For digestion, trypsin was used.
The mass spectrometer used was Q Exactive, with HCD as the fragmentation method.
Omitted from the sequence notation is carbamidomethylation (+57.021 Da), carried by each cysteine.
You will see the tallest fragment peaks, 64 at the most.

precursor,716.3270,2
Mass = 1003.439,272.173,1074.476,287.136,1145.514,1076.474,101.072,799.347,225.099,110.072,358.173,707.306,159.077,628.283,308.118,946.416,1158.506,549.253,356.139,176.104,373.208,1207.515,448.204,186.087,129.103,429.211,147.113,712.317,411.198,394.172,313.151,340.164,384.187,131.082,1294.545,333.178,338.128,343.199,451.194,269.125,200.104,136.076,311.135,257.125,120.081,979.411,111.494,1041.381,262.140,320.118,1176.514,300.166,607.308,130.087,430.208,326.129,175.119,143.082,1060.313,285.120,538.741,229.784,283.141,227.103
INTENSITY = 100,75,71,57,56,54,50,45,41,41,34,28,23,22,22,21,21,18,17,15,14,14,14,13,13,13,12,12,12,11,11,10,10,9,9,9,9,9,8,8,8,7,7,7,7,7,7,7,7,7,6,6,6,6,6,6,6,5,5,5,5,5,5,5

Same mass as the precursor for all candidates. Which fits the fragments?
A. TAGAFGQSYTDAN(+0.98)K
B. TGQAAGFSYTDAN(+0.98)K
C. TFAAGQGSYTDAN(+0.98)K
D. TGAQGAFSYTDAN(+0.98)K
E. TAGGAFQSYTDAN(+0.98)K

TGQAAGFSYTDAN(+0.98)K, candidate B. Ion matches (b and y): 7 for A, 15 for B, 7 for C, 11 for D and 11 for E.

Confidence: 0.99
Fragment assignments:
101.072 imm(Q)
120.081 imm(F)
129.103 y1-18
130.087 y1-17
131.082 a2
136.076 imm(Y)
143.082 internal AA
147.113 y1
159.077 b2
186.087 internal GQ
200.104 internal QA
257.125 internal GQA
262.140 y2
269.125 b3-18
287.136 b3
333.178 y3
340.164 b4-18
358.173 b4
411.198 b5-18
429.211 b5
448.204 y4
549.253 y5
628.283 y12-18^2
712.317 y6
799.347 y7
946.416 y8
1003.439 y9
1074.476 y10
1145.514 y11